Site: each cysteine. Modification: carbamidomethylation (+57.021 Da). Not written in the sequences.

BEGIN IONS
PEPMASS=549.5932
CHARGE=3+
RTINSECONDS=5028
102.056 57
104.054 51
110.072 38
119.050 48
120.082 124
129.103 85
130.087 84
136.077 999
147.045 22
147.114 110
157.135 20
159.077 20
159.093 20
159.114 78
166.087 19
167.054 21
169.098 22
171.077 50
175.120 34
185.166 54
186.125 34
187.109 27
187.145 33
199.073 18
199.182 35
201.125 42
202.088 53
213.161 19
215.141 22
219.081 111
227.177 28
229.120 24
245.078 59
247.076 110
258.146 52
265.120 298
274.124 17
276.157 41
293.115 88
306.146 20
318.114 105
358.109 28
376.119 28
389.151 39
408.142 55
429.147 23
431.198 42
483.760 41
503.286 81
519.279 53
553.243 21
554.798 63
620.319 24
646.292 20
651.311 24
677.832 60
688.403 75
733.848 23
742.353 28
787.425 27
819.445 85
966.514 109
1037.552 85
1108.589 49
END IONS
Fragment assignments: imm. E at 102.056, imm. M at 104.054, imm. F at 120.082, imm. Y at 136.077, y2-18 at 186.125, y2-17 at 187.109, internal VE-28 at 201.125, internal DM-28 at 219.081, internal VE at 229.120, internal ED at 245.078, internal DM at 247.076, internal EK at 258.146, a2 at 265.120, internal MAA at 274.124, b2 at 293.115, internal DMA at 318.114, internal EDM-18 at 358.109, internal EDM at 376.119, internal DMAA at 389.151, b3 at 408.142, y9^2 at 483.760, y5 at 503.286, y10^2 at 519.279, y11^2 at 554.798, y12^2 at 620.319, y13^2 at 677.832, y7 at 688.403, y14^2 at 742.353, y8 at 819.445, y9 at 966.514, y10 at 1037.552, y11 at 1108.589
Candidate sequences: {"YEDMAAFMKGAVEKG": "99%"}
Theoretical neutral mass: 1645.7480 Da | Error: +5.9 ppm | Intensity explained: 73% | From protein: 14-3-3 protein sigma (SFN, P31947) | Position in protein: 19-33 | Organism: Homo sapiens | Observed mass: 1645.758 Da | Residues the ladder does not order: K9-G10, A11-G15

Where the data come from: The sample is from Homo sapiens. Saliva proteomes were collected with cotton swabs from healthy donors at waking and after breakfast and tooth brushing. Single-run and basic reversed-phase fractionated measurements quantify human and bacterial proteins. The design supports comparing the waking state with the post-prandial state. Method used for fragmentation: HCD.